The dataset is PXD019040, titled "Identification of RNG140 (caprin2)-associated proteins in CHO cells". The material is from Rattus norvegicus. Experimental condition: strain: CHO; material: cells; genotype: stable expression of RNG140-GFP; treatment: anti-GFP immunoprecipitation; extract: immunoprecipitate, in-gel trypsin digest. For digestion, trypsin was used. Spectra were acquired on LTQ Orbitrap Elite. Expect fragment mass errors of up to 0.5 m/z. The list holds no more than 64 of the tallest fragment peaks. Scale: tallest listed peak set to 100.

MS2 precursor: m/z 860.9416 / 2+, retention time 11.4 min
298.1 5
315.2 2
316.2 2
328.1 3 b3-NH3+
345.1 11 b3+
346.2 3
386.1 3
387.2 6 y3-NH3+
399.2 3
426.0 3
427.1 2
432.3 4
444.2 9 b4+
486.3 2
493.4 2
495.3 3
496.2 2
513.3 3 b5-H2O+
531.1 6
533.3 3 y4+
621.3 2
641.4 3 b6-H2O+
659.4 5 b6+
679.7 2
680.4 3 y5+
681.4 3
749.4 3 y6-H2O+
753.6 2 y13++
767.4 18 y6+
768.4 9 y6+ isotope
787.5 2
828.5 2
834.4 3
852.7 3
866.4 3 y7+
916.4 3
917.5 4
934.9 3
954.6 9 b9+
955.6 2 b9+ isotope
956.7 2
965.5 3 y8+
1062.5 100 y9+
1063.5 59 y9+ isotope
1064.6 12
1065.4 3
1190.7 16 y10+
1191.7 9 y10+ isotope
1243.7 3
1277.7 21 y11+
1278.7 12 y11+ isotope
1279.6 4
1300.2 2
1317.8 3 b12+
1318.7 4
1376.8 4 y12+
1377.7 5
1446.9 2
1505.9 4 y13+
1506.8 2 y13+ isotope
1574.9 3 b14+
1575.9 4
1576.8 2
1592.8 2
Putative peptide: SQEVSKPVVSFEQEK, confident
Formula: C75H121N19O27 | Theoretical neutral mass: 1719.8679 Da | Error: +0.4 ppm | Matched intensity: 75% | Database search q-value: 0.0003 | Neutral mass: 1719.869 Da